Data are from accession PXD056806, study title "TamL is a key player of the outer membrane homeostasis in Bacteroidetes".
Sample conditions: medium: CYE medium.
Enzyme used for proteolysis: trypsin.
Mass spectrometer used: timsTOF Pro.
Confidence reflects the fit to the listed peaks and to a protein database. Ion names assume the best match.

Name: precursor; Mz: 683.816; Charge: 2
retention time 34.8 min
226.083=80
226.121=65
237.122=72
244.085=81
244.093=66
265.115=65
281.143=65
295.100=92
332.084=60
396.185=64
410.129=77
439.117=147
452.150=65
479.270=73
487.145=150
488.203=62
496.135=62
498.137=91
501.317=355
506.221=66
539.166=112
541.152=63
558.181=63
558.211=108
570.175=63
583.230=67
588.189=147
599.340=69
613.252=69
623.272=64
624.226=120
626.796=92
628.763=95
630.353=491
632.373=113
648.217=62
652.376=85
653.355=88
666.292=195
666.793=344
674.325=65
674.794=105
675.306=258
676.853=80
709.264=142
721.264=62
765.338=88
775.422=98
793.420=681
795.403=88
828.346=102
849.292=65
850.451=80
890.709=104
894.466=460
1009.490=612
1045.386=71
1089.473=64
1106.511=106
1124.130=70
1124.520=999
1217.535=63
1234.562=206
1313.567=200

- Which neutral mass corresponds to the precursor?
  1365.617 Da, calculated as (m/z − 1.00728) × 2.

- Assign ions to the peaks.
  501.317	y4
630.353	y5 +E
793.420	y6 +Y
894.466	y7 +T
1009.490	y8 +D
1124.520	y9 +D
626.796	y10^2+ +Q
775.422	y6-H2O
1106.511	y9-H2O
1234.562	y10-H2O
226.083	b2-NH3
849.292	b7-NH3
675.306	p-NH3^2+
244.093	int. QD
506.221	int. YENV

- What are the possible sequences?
  NQDDTYENVIR
Match confidence: 0.99

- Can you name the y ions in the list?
  y4, y5, y6, y7, y8, y9 and y10.

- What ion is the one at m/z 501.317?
  The annotation at m/z 501.317 is y4, which stands for the last 4 residues (NVIR), charge 1+.

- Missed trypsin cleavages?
  Zero.

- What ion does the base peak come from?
  At m/z 1124.520 the ion is y9, which denotes the last 9 residues (DDTYENVIR), charge 1+.